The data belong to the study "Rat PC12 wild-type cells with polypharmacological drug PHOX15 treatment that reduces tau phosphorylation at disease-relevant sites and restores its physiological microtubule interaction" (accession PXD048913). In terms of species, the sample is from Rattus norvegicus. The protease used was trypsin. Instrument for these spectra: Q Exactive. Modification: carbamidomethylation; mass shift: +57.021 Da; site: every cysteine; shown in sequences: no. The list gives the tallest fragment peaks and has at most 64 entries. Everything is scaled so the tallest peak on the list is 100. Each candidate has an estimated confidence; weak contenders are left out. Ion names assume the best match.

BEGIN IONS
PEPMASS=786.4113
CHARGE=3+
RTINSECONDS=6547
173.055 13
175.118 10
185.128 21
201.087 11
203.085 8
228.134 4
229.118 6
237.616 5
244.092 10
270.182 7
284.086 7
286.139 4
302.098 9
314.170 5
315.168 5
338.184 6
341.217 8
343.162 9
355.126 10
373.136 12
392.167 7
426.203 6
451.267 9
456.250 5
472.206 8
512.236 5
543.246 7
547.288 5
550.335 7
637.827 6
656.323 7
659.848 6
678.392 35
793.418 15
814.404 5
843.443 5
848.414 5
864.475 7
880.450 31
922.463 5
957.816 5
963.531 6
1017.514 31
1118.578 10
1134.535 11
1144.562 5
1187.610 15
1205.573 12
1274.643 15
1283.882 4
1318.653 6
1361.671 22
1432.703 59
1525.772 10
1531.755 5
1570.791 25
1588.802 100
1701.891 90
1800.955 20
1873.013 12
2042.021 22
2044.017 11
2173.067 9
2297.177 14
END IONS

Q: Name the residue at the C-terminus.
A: R (arginine).

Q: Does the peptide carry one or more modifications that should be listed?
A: Yes, list deamidation on N18.

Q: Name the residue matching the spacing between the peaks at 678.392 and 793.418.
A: A gap of 115.026 fits asparagine (N) with deamidation, residue mass 115.027.

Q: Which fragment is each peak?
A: 173.055 -> int. GD, 175.118 -> y1, 185.128 -> b2, 201.087 -> int. AE, 228.134 -> int. GVA, 244.092 -> int. GDA, 270.182 -> int. VIG, 284.086 -> int. EGD-H2O, 286.139 -> int. DAV, 302.098 -> int. EGD, 314.170 -> b3, 315.168 -> int. GVAS, 338.184 -> int. LHS, 341.217 -> int. AVIG, 343.162 -> int. GDAV, 373.136 -> int. AEGD, 637.827 -> y12^2, 656.323 -> b7, 678.392 -> y6, 793.418 -> y7, 880.450 -> y8, 1017.514 -> y9, 1187.610 -> y11, 1274.643 -> y12, 1361.671 -> y13, 1432.703 -> y14, 1570.791 -> y16-H2O, 1588.802 -> y16, 1701.891 -> y17, 1800.955 -> y18, 2173.067 -> y22

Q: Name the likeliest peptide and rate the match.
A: IAEGDAVIGVASSGLHSN[+0.9840]GFSLVR (confidence 0.99)

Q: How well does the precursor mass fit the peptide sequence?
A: Calculation gives m/z 786.4080, hence an error of +4.1 ppm.

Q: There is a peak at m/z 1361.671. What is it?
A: Assignment for m/z 1361.671: y13, i.e. the last 13 residues (SSGLHSNGFSLVR), charge 1+.

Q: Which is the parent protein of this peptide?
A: Trifunctional purine biosynthetic protein adenosine-3 (Gart, A6JLG8), residues 605 to 628.

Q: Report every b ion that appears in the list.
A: b2, b3 and b7.